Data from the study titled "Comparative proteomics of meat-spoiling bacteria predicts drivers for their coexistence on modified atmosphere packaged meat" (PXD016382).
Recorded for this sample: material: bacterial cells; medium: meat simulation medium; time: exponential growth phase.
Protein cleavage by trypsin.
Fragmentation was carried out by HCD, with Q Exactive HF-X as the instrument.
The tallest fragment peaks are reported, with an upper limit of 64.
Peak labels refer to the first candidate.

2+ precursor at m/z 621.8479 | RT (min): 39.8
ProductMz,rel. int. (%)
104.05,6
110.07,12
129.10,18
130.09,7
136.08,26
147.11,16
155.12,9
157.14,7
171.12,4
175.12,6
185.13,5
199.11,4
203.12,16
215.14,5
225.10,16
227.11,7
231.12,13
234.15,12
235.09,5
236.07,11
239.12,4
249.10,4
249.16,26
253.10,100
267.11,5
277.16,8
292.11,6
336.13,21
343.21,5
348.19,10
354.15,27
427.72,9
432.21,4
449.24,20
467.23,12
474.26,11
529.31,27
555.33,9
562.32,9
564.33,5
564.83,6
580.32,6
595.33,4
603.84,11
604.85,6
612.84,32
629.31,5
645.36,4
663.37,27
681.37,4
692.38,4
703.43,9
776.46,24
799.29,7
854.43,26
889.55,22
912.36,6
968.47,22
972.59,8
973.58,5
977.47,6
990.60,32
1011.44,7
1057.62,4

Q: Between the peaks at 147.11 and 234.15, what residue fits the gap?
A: The gap equals 87.04 and corresponds to serine (S), which has a residue mass of 87.03.

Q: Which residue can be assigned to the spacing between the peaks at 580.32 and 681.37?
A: The peaks are 101.05 apart, matching threonine (T) with residue mass 101.05.

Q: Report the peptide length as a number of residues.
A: 11 residues.

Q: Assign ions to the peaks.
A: y1+ at 147.11, y2+ at 234.15, y3+ at 348.19, y5+ at 562.32, y6+ at 663.37, y7+ at 776.46, y8+ at 889.55, y9+ at 990.60, y10++ at 564.33, b2+ at 253.10, b3+ at 354.15, b4+ at 467.23, b5+ at 580.32, b6+ at 681.37, y1-H2O+ at 129.10, y1-NH3+ at 130.09, y4-NH3+ at 432.21, y9-H2O+ at 972.59, y9-NH3+ at 973.58, y10-H2O++ at 555.33, b2-H2O+ at 235.09, b3-H2O+ at 336.13, a2+ at 225.10, parent-H2O++ at 612.84, internal-TL at 215.14, internal-HT at 239.12, imm. H at 110.07, y10++ 13C at 564.83

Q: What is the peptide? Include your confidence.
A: DHTLITLTNSK [99%]

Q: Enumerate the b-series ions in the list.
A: b2, b3, b4, b5 and b6.

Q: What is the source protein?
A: Magnesium transporter CorA (CNY62_05600, A0A1D2L4P8, Brochothrix thermosphacta), residues 87 to 97; it is shared, with other genes numbering 1.

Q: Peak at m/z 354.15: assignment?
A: m/z 354.15 is assigned as b3+, that is, the first 3 residues (DHT), charge 1+.